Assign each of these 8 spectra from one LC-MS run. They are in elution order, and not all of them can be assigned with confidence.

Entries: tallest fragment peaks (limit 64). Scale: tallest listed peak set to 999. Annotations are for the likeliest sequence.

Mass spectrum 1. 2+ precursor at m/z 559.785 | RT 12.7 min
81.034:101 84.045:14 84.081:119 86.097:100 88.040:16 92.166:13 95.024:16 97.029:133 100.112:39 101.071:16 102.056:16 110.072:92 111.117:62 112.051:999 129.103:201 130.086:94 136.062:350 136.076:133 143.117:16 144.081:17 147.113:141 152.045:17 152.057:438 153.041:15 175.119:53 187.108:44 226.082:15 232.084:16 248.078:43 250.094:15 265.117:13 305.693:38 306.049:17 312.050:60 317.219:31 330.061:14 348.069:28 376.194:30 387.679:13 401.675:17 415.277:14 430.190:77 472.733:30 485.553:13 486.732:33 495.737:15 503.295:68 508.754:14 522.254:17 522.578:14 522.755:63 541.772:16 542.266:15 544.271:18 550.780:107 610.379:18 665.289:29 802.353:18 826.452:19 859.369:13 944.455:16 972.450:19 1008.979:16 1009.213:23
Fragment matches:
147.113,y1+ +K
317.219,y3+ +GL
610.379,y5+ +RH
305.693,y5++
826.452,y7+ +TD
665.289,b5+
802.353,b6+ +H
401.675,b6++
859.369,b7+ +G
430.190,b7++
972.450,b8+ +L
486.732,b8++
129.103,y1-H2O+
130.086,y1-NH3+
102.056,a1+
265.117,a2+
944.455,a8+
550.780,prec-H2O++
84.081,immonium K-NH3
86.097,immonium L/I
88.040,immonium D
110.072,immonium H
136.076,immonium Y
Peptide candidates:
1) (fo)-TYTDRHGLK, probable

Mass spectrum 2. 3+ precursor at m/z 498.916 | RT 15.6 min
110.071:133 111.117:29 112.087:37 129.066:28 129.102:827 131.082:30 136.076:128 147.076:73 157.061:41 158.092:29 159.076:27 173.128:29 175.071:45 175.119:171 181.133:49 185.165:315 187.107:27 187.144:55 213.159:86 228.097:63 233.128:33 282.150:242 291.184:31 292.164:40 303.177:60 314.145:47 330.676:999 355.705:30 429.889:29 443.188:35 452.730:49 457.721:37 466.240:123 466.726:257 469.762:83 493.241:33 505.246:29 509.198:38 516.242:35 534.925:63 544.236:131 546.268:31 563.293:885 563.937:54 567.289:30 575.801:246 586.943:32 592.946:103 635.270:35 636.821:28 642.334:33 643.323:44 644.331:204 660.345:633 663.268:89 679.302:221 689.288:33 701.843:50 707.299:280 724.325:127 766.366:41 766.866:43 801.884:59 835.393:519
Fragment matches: -
Peptide candidates: unidentified

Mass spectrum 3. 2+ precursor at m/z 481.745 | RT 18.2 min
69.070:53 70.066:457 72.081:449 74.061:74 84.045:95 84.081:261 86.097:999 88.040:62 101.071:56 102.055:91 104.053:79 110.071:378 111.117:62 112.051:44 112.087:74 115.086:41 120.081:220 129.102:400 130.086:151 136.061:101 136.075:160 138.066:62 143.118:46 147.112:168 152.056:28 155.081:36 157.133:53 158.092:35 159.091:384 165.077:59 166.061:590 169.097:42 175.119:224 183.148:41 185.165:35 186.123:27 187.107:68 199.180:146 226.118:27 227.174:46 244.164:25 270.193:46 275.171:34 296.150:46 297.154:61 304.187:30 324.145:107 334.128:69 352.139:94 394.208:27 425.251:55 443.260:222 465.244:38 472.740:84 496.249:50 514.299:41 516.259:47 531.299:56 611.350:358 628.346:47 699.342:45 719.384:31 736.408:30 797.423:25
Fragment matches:
147.112,y1+ +K
275.171,y3+ +GA
443.260,y5+ +PA
514.299,y6+ +A
611.350,y7+ +P
797.423,y8+ +W
166.061,b1+ +(fo)-H
352.139,b2+ +W
129.102,y1-H2O+
130.086,y1-NH3+
334.128,b2-H2O+
138.066,a1+
324.145,a2+
472.740,prec-H2O++
226.118,internal PAG
297.154,internal APAG
394.208,internal PAPAG
465.244,internal PAPAGA
70.066,immonium P
84.081,immonium K-NH3
110.071,immonium H
159.091,immonium W
Peptide candidates:
1) (fo)-HWPAPAGAK, probable
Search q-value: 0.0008

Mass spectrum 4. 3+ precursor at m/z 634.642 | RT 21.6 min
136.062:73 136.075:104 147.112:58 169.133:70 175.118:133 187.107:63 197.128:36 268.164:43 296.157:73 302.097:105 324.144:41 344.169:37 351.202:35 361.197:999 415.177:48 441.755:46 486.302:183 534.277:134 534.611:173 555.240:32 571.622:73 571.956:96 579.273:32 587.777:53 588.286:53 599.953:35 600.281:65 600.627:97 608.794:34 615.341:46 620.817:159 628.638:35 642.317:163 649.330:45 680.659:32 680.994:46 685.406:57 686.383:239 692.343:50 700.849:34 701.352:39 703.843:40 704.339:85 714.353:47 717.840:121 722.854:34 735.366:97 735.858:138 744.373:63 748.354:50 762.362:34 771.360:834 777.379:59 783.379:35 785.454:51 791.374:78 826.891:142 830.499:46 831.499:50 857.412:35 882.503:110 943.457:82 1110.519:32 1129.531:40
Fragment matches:
175.118,y1+ +R
361.197,y2+ +W
608.794,y9++
700.849,y11++ +AL
744.373,y12++ +S
534.277,y13+++ +L
302.097,b3+ +(fo)-TGD
415.177,b4+ +L
783.379,b8+
649.330,b12++
771.360,b14++ +ED
344.169,y2-NH3+
600.281,y9-NH3++
692.343,y11-NH3++
735.366,y12-H2O++
735.858,y12-NH3++
555.240,b6-H2O+
762.362,b14-H2O++
628.638,prec-H2O+++
534.611,y13+++ isotope
701.352,y11++ isotope
Peptide candidates:
1) (fo)-TGDLSALPSRRDEDWR, probable
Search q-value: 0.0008

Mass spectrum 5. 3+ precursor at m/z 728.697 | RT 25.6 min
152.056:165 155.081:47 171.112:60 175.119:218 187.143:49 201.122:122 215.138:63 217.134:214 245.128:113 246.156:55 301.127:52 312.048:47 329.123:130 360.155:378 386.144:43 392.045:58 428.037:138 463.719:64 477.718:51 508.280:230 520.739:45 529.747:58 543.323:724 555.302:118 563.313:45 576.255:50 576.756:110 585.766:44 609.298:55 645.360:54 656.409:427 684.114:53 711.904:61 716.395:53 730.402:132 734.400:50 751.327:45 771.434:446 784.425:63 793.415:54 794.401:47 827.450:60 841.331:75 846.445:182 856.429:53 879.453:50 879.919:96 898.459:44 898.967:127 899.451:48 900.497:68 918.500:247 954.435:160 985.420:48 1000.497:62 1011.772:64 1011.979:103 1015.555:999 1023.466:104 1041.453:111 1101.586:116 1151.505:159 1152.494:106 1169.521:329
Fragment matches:
175.119,y1+ +R
543.323,y5+
656.409,y6+ +L
771.434,y7+ +D
918.500,y8+ +F
1015.555,y9+ +P
508.280,y9++
329.123,b2+ +(fo)-YH
386.144,b3+ +G
954.435,b8+
477.718,b8++
1041.453,b9+ +S
1169.521,b10+ +Q
900.497,y8-H2O+
1151.505,b10-H2O+
1152.494,b10-NH3+
576.255,b10-H2O++
576.756,b10-NH3++
301.127,a2+
155.081,internal GP
171.112,internal AV
201.122,internal LS
217.134,internal PF-CO
245.128,internal PF
360.155,internal PFD
Peptide candidates:
1) (fo)-YHGPKDDLSQPFDLPTAVR, probable
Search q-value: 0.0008

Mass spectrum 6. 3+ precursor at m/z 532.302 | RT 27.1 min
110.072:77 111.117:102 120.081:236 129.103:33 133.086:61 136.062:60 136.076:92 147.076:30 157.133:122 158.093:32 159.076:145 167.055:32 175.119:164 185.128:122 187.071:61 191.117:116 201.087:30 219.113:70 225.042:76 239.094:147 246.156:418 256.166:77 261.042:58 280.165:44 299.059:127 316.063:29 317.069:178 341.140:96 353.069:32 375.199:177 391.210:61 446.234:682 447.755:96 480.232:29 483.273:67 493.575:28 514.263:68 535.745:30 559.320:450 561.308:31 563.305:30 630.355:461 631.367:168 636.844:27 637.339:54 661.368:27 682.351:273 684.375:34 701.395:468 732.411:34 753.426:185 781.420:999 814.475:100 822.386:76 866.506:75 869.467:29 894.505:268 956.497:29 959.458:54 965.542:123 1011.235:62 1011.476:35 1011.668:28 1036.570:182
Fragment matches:
175.119,y1+ +R
246.156,y2+ +A
375.199,y3+ +E
446.234,y4+ +A
559.320,y5+ +I
280.165,y5++
630.355,y6+ +A
701.395,y7+ +A
814.475,y8+ +I
514.263,b4+
682.351,b6+ +PA
781.420,b7+ +V
391.210,b7++
894.505,b8+ +I
447.755,b8++
965.542,b9+ +A
483.273,b9++
1036.570,b10+ +A
158.093,y1-NH3+
753.426,a7+
866.506,a8+
157.133,internal IA-CO
185.128,internal IA
201.087,internal AE
256.166,internal IAA
Peptide candidates:
1) (fo)-TVERPAVIAAIAEAR, likely

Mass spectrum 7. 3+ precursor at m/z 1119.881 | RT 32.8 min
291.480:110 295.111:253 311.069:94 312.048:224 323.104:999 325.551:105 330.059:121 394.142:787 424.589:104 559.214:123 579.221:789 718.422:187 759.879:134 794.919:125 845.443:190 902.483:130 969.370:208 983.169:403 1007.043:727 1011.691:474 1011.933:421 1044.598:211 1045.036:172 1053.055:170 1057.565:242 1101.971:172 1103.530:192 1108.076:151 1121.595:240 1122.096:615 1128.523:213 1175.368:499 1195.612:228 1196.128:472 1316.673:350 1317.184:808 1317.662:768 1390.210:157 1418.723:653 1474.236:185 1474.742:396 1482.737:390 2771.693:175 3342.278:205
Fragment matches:
718.422,y6+
794.919,y15++
845.443,y16++ +T
1007.043,y19++ +PIL
1057.565,y20++ +T
1121.595,y21++ +Q
1316.673,y24++ +NEF
1390.210,y25++ +F
1418.723,y26++ +G
1482.737,y27++ +Q
323.104,b2+ +(fo)-M(ox)F
394.142,b3+ +A
579.221,b5+ +QG
969.370,b8+ +FNE
1474.236,y27-NH3++
295.111,a2+
1122.096,y21++ isotope
1317.184,y24++ isotope
1474.742,y27-NH3++ isotope
Peptide candidates:
1) (fo)-M(ox)FAQGFNEFQTPILTASSPEGARDFLVPSR, possible

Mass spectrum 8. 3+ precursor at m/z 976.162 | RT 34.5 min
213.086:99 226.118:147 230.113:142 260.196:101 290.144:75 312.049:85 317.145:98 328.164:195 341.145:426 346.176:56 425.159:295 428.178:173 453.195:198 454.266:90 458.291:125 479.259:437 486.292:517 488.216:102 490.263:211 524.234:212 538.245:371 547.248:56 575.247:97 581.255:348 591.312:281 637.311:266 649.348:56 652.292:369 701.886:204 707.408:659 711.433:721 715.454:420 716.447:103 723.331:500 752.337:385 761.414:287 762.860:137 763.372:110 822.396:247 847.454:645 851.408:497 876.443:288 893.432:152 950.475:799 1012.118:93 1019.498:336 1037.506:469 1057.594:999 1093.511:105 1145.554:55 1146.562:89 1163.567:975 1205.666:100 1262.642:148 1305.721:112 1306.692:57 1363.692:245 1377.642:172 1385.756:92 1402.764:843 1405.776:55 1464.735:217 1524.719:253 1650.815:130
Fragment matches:
260.196,y2+ +IK
486.292,y4+ +PE
649.348,y5+ +Y
847.454,y7+ +PT
1057.594,y9+ +PL
1305.721,y11+ +TF
1402.764,y12+ +P
701.886,y12++
425.159,b4+
213.086,b4++
538.245,b5+ +I
637.311,b6+ +V
752.337,b7+ +D
851.408,b8+ +V
950.475,b9+ +V
1037.506,b10+ +S
1377.642,b13+ +PDQ
1524.719,b14+ +F
762.860,b14++
1019.498,b10-H2O+
328.164,internal FPT-H2O
341.145,internal PDQ
346.176,internal FPT
428.178,internal SPDQ
488.216,internal PDQF
Peptide candidates:
1) (fo)-AMGHIVDVVSPDQFPTFPLPTYPEIK, possible

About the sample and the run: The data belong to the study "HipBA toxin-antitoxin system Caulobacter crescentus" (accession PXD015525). Source species: Caulobacter vibrioides NA1000. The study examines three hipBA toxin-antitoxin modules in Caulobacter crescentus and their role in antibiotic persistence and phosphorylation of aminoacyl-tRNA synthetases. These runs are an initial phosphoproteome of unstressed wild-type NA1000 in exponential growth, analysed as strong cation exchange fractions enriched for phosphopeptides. Sample details: strain: NA1000; material: cells; genotype: wild type; time: exponential phase; medium: PYE; extract: SCX fraction, IMAC phosphopeptide enrichment. The proteins were cleaved with trypsin. Instrument: Q Exactive (fragmentation by HCD).